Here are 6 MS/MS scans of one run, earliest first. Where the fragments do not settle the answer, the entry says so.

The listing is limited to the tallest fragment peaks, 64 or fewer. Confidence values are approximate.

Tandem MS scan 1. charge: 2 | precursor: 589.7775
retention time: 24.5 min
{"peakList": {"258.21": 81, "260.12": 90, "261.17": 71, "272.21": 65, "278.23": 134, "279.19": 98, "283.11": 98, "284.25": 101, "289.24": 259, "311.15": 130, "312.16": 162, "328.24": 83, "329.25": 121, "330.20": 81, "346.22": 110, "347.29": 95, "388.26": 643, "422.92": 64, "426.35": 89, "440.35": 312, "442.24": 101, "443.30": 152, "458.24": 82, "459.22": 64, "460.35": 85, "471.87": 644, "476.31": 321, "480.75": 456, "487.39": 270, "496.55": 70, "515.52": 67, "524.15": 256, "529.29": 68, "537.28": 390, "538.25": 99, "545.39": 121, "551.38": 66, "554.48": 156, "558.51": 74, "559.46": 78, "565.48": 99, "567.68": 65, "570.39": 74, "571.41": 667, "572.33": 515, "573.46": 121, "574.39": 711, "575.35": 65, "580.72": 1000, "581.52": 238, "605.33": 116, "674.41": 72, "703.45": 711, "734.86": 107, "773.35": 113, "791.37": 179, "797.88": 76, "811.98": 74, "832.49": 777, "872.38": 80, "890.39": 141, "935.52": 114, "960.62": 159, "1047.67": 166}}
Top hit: MSQEESVVNR (high)
Fragment ions: 272.21 = y2-NH3; 289.24 = y2; 329.25 = b3-H2O; 388.26 = y3; 458.24 = b4-H2O; 476.31 = b4; 480.75 = y8^2; 487.39 = y4; 515.52 = y9-H2O^2; 574.39 = y5; 575.35 = y5 iso1; 580.72 = parent-H2O^2; 605.33 = b5; 674.41 = b6-H2O; 703.45 = y6; 773.35 = b7-H2O; 791.37 = b7; 832.49 = y7; 872.38 = b8-H2O; 890.39 = b8; 960.62 = y8; 1047.67 = y9

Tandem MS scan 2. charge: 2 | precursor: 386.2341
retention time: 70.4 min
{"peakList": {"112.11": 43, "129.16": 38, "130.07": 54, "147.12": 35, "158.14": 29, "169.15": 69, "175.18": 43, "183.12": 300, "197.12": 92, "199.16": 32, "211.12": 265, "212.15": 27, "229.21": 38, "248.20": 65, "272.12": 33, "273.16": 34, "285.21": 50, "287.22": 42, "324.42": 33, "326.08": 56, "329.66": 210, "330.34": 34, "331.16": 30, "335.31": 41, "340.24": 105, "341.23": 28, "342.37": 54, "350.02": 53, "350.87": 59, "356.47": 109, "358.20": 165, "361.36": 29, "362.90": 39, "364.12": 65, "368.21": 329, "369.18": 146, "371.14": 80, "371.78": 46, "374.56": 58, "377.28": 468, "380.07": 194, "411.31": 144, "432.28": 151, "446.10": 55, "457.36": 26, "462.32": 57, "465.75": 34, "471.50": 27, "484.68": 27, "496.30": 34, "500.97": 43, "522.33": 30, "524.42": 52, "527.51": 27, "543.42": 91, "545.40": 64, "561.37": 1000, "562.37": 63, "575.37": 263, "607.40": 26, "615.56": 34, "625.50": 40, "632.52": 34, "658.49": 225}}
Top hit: [Delta:H(2)C(2)]-LAEALTK (low)
Fragment ions: 112.11 = a1; 129.16 = y1-H2O; 130.07 = y1-NH3; 147.12 = y1; 183.12 = a2; 211.12 = b2; 248.20 = y2; 340.24 = b3; 361.36 = y3; 377.28 = parent-H2O^2; 411.31 = b4; 432.28 = y4; 524.42 = b5; 543.42 = y5-H2O; 561.37 = y5; 562.37 = y5 iso1; 607.40 = b6-H2O

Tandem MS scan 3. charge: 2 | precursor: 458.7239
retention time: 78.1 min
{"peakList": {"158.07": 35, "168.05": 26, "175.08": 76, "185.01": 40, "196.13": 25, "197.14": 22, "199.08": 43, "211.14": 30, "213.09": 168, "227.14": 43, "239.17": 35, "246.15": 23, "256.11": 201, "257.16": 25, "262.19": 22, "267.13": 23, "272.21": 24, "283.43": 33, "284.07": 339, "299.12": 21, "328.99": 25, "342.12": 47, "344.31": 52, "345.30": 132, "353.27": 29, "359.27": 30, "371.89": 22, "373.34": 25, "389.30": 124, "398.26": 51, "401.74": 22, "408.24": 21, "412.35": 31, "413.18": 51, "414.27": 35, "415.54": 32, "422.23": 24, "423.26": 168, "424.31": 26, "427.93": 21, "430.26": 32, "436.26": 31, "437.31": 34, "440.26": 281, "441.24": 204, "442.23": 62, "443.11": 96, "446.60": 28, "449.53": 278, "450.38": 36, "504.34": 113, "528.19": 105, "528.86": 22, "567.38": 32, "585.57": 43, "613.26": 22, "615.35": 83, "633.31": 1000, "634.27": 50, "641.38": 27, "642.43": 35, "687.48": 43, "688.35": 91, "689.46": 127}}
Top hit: [Delta:H(2)C(2)]-AWEDLEK (low)
Fragment ions: 256.11 = a2; 284.07 = b2; 389.30 = y3; 413.18 = b3; 449.53 = parent-H2O^2; 504.34 = y4; 528.19 = b4; 615.35 = y5-H2O; 633.31 = y5; 634.27 = y5 iso1; 641.38 = b5

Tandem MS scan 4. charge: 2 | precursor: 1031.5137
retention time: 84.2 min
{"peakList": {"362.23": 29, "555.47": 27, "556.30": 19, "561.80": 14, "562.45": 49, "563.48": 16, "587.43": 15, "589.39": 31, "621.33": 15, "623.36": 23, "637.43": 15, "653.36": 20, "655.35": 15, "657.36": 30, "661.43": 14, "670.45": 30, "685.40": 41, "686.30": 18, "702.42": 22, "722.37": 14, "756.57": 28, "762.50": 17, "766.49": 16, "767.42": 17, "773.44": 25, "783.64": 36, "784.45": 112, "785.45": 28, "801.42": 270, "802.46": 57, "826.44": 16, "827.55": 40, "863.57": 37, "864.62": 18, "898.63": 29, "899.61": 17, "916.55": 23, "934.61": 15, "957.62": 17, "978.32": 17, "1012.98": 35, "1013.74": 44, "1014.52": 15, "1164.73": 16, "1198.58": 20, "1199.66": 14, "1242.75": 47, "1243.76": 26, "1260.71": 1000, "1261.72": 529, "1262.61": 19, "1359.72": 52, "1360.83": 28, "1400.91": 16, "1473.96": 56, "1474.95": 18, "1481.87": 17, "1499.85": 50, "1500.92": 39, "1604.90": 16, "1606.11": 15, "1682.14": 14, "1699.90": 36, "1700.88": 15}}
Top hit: VLDEMNVPDNATTVTVTNK selected as M+1 (high)
Fragment ions: 362.23 = y3; 562.45 = y5; 563.48 = y5 iso1; 685.40 = b6-NH3; 686.30 = b6-NH3 iso1; 702.42 = b6; 773.44 = a7; 783.64 = b7-H2O; 784.45 = b7-NH3; 785.45 = b7-NH3 iso1; 801.42 = b7; 802.46 = b7 iso1; 863.57 = y8; 864.62 = y8 iso1; 898.63 = b8; 899.61 = b8 iso1; 916.55 = y9-H2O; 1013.74 = b9; 1198.58 = b11; 1199.66 = b11 iso1; 1242.75 = y12-H2O; 1260.71 = y12; 1261.72 = y12 iso1; 1359.72 = y13; 1360.83 = y13 iso1; 1473.96 = y14; 1474.95 = y14 iso1; 1499.85 = b14; 1500.92 = b14 iso1; 1699.90 = b16; 1700.88 = b16 iso1

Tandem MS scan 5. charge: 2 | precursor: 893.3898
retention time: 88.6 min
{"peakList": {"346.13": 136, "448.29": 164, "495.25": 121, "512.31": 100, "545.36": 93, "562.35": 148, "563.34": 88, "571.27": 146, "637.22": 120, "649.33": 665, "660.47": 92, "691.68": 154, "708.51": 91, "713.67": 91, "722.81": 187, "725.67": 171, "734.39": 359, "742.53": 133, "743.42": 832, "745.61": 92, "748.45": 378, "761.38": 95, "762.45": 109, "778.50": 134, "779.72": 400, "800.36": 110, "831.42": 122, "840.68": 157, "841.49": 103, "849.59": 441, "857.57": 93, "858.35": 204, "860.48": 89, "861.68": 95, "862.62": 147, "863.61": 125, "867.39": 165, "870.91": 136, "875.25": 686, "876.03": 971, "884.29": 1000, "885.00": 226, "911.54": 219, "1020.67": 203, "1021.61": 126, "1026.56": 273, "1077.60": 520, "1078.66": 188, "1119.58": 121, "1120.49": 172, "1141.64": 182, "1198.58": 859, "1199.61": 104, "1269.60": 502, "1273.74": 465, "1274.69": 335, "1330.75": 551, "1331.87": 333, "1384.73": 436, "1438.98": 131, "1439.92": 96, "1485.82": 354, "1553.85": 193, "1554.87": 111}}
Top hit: WNTN[Deamidated]AGDDYVSNGPFK (fairly high)
Fragment ions: 448.29 = y4; 545.36 = y5-NH3; 562.35 = y5; 571.27 = b5-NH3; 649.33 = y6; 743.42 = y14^2; 748.45 = y7; 800.36 = y15^2; 858.35 = b8-NH3; 875.25 = b8; 884.29 = parent-H2O^2; 911.54 = y8; 1026.56 = y9; 1119.58 = b10-H2O; 1120.49 = b10-NH3; 1141.64 = y10; 1198.58 = y11; 1199.61 = y11 iso1; 1269.60 = y12; 1384.73 = y13; 1485.82 = y14

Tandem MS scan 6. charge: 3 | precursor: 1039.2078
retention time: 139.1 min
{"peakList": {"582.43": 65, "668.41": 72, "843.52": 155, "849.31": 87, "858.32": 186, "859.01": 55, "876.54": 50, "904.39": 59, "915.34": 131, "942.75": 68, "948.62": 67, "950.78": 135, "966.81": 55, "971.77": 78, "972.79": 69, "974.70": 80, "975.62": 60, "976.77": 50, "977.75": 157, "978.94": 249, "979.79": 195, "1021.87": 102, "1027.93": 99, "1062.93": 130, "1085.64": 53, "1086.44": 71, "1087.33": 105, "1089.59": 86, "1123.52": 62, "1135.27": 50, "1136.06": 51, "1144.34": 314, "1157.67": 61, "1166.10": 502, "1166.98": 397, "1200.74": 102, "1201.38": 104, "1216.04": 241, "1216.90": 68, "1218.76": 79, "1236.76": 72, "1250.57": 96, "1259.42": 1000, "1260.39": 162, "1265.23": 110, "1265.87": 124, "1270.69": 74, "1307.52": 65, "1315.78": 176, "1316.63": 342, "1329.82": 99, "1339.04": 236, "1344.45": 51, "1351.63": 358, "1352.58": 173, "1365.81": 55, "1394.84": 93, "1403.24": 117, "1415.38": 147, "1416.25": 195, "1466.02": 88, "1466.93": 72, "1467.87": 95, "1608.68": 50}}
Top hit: GQTQALSVC[Carbamidomethyl]TLGALGDVQ[Deamidated]ILDGLGVEESKR (medium)
Fragment ions: 582.43 = b6-NH3; 668.41 = b7-H2O; 858.32 = y16^2; 915.34 = y17^2; 948.62 = b19-H2O^2; 950.78 = y18^2; 974.70 = y9; 975.62 = y9 iso1; 977.75 = y28^3; 978.94 = y19^2; 1089.59 = y10; 1166.10 = y22^2; 1216.04 = y23^2; 1259.42 = y24^2; 1270.69 = b13-NH3; 1315.78 = y12 or y25^2; 1351.63 = y26^2; 1415.38 = y27^2; 1466.02 = y28^2

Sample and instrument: The sample comes from Bacillus subtilis subsp. subtilis str. 168. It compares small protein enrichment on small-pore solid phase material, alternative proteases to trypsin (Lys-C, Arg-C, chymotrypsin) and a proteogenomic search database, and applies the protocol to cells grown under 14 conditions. The sample: strain: 168 trp+; material: cells; extract: trypsin digest; method: LTQ Orbitrap Elite, CID. The proteins were cleaved with trypsin. MS2 fragmentation method: CID. Expect fragment mass errors of up to 0.5 m/z.